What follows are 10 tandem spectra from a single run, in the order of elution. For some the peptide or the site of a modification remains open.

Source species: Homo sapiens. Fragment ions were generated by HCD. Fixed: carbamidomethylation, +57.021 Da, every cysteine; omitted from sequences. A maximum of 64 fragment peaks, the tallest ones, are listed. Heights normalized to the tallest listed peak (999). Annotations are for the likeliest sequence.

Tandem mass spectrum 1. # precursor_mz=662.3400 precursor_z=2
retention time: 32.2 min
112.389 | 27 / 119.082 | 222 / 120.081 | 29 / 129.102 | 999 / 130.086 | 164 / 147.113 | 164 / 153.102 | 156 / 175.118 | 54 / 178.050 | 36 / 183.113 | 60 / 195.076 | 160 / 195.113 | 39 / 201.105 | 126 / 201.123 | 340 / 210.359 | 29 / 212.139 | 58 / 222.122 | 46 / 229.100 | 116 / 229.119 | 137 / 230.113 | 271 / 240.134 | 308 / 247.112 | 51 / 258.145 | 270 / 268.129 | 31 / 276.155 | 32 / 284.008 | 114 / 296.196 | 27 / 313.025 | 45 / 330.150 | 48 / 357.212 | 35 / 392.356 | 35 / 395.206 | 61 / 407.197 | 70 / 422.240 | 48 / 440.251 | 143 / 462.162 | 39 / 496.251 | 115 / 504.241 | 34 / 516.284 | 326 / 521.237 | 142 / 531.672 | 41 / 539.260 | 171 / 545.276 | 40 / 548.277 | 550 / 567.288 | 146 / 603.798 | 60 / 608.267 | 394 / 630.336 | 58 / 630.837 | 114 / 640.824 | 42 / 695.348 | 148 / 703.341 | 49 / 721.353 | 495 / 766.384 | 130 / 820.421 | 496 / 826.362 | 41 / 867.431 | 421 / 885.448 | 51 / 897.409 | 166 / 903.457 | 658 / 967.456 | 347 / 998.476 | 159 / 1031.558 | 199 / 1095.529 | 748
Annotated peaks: 129.102: y1-H2O, 903.457: y8-CH4SO, 820.421: y7, 721.353: y6, 608.267: y5, 967.456: y8, 201.123: b2, 258.145: y2-H2O, 130.086: y1-NH3, 147.113: y1, 521.237: y4, 407.197: y3, 183.113: b2-H2O, 630.336: p-CH4SO 2+, 703.341: y6-H2O, 462.162: int(SNME), 276.155: y2
Possible sequences: {"TVRM[Oxidation]VLSNMEK": "99%"}

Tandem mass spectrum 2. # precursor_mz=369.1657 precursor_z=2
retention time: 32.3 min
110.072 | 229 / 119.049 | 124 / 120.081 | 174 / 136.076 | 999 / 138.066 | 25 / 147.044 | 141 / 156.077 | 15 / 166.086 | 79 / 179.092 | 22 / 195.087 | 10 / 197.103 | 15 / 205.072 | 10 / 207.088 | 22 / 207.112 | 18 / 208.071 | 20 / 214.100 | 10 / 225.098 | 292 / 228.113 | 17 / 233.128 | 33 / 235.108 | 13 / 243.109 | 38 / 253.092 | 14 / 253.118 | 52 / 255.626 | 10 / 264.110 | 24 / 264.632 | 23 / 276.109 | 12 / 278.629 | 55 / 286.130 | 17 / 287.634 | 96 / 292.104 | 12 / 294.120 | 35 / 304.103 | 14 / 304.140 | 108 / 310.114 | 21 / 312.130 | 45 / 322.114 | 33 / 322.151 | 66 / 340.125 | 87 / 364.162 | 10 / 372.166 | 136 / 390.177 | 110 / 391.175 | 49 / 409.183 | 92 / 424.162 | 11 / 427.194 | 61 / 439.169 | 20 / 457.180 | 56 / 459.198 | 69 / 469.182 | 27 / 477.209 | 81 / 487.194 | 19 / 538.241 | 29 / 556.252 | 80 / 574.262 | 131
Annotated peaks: 136.076: Y immonium, 225.098: int(SH), 110.072: H immonium, 120.081: F immonium, 372.166: y3-H2O, 574.262: y5, 390.177: y3, 304.140: int(PSH-H2O), 287.634: y5 2+, 409.183: int(PSHS), 477.209: y4, 556.252: y5-H2O, 166.086: y1, 459.198: y4-H2O, 322.151: int(PSH), 278.629: y5-H2O 2+, 253.118: y2, 312.130: int(SHS), 243.109: b4 2+, 294.120: int(SHS-H2O), 233.128: a2, 207.088: int(SH-H2O), 197.103: int(SH-CO), 235.108: y2-H2O
Possible sequences: {"YPSHSF": "98%"}

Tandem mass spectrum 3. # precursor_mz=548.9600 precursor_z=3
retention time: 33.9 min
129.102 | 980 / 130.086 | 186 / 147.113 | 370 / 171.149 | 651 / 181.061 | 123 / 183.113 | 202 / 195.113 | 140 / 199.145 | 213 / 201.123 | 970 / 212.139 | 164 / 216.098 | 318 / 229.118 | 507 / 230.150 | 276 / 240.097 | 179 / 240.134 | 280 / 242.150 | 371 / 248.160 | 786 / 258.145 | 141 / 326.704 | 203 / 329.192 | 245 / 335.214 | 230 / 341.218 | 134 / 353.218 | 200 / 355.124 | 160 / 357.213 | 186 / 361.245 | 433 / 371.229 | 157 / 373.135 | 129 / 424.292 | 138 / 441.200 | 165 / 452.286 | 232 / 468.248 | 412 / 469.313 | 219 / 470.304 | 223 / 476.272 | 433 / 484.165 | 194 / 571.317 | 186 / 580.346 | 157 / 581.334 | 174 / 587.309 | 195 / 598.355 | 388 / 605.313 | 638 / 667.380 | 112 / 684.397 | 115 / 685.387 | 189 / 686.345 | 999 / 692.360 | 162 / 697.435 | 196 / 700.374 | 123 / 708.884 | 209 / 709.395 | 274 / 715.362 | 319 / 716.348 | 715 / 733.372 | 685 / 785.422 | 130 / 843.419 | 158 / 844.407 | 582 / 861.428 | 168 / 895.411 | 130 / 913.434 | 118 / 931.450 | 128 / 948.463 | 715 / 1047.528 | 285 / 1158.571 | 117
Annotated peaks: 129.102: y1-H2O, 201.123: int(DI-CO), 248.160: y2, 716.348: y6-NH3, 948.463: y8, 733.372: y6, 605.313: y5, 844.407: y7-NH3, 229.118: int(DI), 476.272: y4, 361.245: y3, 242.150: int(LQ), 147.113: y1, 715.362: y6-H2O, 216.098: int(SQ), 1047.528: y9, 230.150: y2-H2O, 329.192: a3, 469.313: int(KLQV), 708.884: y12 2+, 587.309: y5-H2O, 130.086: y1-NH3, 861.428: y7, 355.124: int(QED-H2O), 843.419: y7-H2O, 341.218: int(LQV), 373.135: int(QED), 700.374: y12-NH3 2+, 1158.571: y10-NH3
Possible sequences: {"[Carbamyl]-GQKLQVSQQEDITK": "90%"}

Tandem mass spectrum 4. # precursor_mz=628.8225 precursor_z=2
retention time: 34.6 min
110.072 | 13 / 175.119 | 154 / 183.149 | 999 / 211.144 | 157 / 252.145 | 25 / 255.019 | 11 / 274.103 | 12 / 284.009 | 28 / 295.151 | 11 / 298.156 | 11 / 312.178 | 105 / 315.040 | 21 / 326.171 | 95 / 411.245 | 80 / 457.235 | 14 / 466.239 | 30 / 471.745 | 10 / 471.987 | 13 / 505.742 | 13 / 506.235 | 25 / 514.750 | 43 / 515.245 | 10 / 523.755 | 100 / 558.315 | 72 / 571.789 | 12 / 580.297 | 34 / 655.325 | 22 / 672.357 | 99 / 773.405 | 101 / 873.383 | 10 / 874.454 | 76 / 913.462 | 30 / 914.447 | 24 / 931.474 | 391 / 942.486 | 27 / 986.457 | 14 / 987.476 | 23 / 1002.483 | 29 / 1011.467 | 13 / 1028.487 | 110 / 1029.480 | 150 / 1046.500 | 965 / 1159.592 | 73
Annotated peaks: 183.149: a2, 1046.500: y9, 931.474: y8, 211.144: b2, 175.119: y1, 1029.480: y9-NH3, 1028.487: y9-H2O, 312.178: y2, 773.405: y6, 523.755: y9 2+, 672.357: y5, 326.171: b3, 411.245: y3, 874.454: y7, 1159.592: y10, 558.315: y4, 514.750: y9-H2O 2+, 580.297: y10 2+, 466.239: y8 2+, 913.462: y8-H2O, 914.447: y8-NH3, 655.325: y5-NH3, 457.235: y8-H2O 2+, 110.072: H immonium, 274.103: int(DGT), 295.151: y2-NH3, 515.245: y9-NH3 2+
Possible sequences: {"PIDGTTNFVHR": "99%"}

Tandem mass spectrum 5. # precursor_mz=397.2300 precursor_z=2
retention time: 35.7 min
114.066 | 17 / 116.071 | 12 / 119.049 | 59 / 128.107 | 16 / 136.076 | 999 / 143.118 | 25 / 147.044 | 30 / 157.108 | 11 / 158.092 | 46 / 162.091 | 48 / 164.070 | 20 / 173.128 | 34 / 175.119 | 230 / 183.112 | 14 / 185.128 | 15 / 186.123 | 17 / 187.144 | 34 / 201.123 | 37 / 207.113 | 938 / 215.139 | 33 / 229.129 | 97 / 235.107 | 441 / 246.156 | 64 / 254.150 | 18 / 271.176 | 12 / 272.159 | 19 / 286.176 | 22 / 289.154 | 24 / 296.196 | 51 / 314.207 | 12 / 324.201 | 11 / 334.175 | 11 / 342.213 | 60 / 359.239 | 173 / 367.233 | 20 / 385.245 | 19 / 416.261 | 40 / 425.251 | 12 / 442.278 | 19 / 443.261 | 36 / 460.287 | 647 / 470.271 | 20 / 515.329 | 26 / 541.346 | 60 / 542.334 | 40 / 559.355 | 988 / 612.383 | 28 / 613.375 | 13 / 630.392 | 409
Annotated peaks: 136.076: Y immonium, 559.355: y5, 207.113: a2, 460.287: y4, 235.107: b2, 630.392: y6, 175.119: y1, 359.239: y3, 229.129: y2-NH3, 246.156: y2, 541.346: y5-H2O, 342.213: y3-NH3, 296.196: int(VTL-H2O), 158.092: y1-NH3, 542.334: y5-NH3, 201.123: int(VT), 443.261: y4-NH3, 187.144: int(TL-CO), 173.128: int(VT-CO), 215.139: int(TL), 612.383: y6-H2O, 286.176: int(TLA), 385.245: int(AVTL), 442.278: y4-H2O, 272.159: int(AVT), 254.150: int(AVT-H2O), 185.128: int(LA), 183.112: int(VT-H2O), 271.176: y5-H2O 2+, 314.207: int(VTL), 157.108: y1-H2O, 334.175: b3
Possible sequences: {"YAVTLAR": "99%"}

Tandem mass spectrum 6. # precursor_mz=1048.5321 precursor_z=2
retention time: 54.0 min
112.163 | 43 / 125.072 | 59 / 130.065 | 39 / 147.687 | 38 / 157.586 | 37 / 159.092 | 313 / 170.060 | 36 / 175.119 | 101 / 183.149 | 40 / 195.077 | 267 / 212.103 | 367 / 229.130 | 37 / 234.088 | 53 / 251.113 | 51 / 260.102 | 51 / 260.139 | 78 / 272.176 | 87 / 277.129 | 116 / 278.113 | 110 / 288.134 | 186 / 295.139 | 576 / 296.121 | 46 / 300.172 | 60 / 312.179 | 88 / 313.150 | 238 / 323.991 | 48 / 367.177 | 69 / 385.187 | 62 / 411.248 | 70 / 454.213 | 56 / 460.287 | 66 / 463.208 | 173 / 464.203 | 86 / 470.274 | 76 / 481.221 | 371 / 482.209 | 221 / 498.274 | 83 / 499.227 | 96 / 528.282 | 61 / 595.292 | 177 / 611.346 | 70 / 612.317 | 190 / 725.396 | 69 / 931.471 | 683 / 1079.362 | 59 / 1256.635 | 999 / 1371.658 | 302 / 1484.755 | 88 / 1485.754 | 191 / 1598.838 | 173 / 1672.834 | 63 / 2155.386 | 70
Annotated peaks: 1256.635: y11, 931.471: y8, 295.139: b3-H2O, 481.221: b4-H2O, 212.103: b2, 159.092: W immonium, 1371.658: y12, 195.077: b2-NH3, 313.150: b3, 482.209: b4-NH3, 612.317: b5, 288.134: int(TW), 595.292: b5-NH3, 175.119: y1, 499.227: b4, 312.179: y2, 1484.755: y13, 272.176: int(WI-CO), 498.274: int(PTWI), 260.139: int(TW-CO), 411.248: y3, 367.177: int(PTW-H2O), 725.396: b6, 385.187: int(PTW), 528.282: int(WIID), 300.172: int(WI), 296.121: b3-NH3
Possible sequences: {"NPTWIIDPIDGTTNFVHR": "99%"}

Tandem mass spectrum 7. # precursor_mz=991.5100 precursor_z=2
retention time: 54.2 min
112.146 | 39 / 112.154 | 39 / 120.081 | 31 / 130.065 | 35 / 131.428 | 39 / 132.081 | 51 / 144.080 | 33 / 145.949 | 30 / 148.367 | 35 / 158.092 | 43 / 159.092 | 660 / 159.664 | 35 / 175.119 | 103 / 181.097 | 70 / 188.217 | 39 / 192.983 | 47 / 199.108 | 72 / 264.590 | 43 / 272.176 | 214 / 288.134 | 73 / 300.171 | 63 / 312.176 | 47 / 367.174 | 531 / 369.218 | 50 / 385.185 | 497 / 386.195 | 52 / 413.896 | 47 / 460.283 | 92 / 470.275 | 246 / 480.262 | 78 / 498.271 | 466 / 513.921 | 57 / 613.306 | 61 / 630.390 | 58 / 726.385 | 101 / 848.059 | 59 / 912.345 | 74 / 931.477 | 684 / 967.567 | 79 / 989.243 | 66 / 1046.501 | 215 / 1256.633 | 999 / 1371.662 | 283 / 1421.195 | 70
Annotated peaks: 1256.633: y11, 931.477: y8, 159.092: W immonium, 367.174: b3-H2O, 385.185: b3, 498.271: b4, 1371.662: y12, 470.275: a4, 1046.501: y9, 272.176: int(WI-CO), 175.119: y1, 726.385: b6, 480.262: b4-H2O, 288.134: int(TW), 199.108: b2, 181.097: b2-H2O, 300.171: int(WI), 312.176: y2, 158.092: y1-NH3, 120.081: F immonium
Possible sequences: {"PTWIIDPIDGTTNFVHR": "99%"}

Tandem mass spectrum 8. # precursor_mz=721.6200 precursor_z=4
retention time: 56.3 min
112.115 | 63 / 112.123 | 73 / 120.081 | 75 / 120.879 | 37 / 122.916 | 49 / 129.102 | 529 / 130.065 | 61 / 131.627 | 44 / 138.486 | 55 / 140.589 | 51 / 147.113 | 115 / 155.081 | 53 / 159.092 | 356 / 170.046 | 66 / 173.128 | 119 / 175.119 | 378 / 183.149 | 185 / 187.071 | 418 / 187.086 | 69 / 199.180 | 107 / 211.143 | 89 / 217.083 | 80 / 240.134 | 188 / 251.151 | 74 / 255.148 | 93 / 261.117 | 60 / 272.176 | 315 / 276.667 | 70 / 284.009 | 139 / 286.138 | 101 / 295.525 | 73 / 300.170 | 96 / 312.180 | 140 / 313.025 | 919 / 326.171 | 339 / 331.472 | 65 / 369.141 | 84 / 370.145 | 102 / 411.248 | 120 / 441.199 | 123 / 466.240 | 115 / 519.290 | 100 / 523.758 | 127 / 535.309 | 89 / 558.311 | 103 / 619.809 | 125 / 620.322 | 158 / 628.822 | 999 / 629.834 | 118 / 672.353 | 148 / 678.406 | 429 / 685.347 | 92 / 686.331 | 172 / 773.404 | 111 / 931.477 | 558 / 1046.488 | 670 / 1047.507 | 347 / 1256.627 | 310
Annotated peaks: 628.822: y11 2+, 1046.488: y9, 931.477: y8, 175.119: y1, 159.092: W immonium, 1047.507: b19-NH3 2+, 326.171: int(IDP), 272.176: int(WI-CO), 1256.627: y11, 240.134: b2-H2O, 183.149: int(PI-CO), 686.331: y12 2+, 620.322: y11-NH3 2+, 672.353: y5, 312.180: y2, 523.758: y9 2+, 619.809: y11-H2O 2+, 441.199: int(DPID), 411.248: y3, 466.240: y8 2+, 773.404: y6, 558.311: y4, 286.138: int(IDG), 300.170: int(WI), 211.143: int(PI), 217.083: int(TD), 120.081: F immonium
Possible sequences: {"EKSILTDN[Deamidated]PTWIIDPIDGTTNFVHR": "60%", "EKSILTDNPTWIIDPIDGTTNFVHR at M+1": "30%"}

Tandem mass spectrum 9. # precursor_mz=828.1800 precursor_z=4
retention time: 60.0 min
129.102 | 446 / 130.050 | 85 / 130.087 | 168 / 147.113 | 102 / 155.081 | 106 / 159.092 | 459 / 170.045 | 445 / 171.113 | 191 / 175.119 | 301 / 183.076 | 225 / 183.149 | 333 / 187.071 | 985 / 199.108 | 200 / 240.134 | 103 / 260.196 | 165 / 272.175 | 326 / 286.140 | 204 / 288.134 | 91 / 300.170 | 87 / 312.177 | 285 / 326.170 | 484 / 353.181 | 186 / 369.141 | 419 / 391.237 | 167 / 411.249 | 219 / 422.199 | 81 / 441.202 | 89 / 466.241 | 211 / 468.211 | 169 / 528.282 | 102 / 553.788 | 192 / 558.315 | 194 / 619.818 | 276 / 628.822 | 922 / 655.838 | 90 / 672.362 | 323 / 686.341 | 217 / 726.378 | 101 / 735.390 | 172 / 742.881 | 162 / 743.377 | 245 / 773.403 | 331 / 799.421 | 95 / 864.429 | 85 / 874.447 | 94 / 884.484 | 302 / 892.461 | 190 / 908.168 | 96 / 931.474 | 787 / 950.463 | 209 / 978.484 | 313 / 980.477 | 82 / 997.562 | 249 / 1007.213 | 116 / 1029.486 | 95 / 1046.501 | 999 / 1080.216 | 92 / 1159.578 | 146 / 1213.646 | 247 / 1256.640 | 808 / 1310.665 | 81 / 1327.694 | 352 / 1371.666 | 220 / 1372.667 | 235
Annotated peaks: 1046.501: y9, 187.071: int(GE), 628.822: y11 2+, 1256.640: y11, 931.474: y8, 326.170: int(IDP), 159.092: W immonium, 773.403: y6, 272.175: int(WI-CO), 672.362: y5, 175.119: y1, 312.177: y2, 619.818: y11-H2O 2+, 743.377: y13 2+ M+1, 1372.667: y12 M+1, 1371.666: y12, 411.249: y3, 686.341: y12 2+, 466.241: y8 2+, 286.140: int(IDG), 199.108: int(PT), 558.315: y4, 171.113: int(VA), 892.461: y15 2+, 353.181: b4-H2O, 742.881: y13 2+, 1159.578: y10, 528.282: int(WIID), 726.378: int(PTWIID), 799.421: y14 2+, 874.447: y7, 288.134: int(TW), 655.838: b13-H2O 2+, 300.170: int(WI), 130.050: b1, 1310.665: b13-H2O
Possible sequences: {"[Acetyl]-SVAAGEKSILTDNPTWIIDPIDGTTNFVHR": "90%"}

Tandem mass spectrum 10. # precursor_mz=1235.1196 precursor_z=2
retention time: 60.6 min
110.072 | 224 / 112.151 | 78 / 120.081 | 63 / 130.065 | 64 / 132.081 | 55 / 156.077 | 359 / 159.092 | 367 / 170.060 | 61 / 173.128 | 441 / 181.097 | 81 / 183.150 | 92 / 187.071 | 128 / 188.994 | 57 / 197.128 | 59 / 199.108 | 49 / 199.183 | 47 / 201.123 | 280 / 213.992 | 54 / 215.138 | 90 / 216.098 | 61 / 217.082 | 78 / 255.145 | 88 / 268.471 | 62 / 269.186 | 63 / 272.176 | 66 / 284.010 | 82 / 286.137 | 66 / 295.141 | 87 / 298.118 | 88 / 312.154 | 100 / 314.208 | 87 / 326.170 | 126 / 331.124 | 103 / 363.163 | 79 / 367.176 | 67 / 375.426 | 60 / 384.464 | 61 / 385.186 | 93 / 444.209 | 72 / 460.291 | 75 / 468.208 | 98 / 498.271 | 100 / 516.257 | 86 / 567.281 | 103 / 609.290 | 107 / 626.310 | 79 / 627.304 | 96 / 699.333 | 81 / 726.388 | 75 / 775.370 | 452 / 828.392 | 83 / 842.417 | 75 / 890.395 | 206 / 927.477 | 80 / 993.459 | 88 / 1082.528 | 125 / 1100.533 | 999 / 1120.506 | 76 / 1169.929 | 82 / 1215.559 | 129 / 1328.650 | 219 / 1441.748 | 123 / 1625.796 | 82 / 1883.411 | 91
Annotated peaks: 1100.533: y10, 775.370: y7, 173.128: a2, 159.092: W immonium, 156.077: y1, 201.123: b2, 110.072: H immonium, 1328.650: y12, 890.395: y8, 1215.559: y11, 326.170: int(IDP), 1082.528: y10-H2O, 1441.748: y13, 331.124: int(TDN), 498.271: int(PTWI), 627.304: b6-NH3, 385.186: int(PTW), 215.138: int(LT), 255.145: y2, 314.208: b3, 516.257: y4, 181.097: int(PT-H2O), 626.310: b6-H2O, 363.163: int(TNF), 217.082: int(TD), 842.417: b8, 444.209: int(LTDN), 367.176: int(PTW-H2O), 286.137: int(IDG), 120.081: F immonium, 216.098: int(TN), 197.128: int(LT-H2O), 199.108: int(PT)
Possible sequences: {"SILTDNPTWIIDPIDGTTNFVH": "99%"}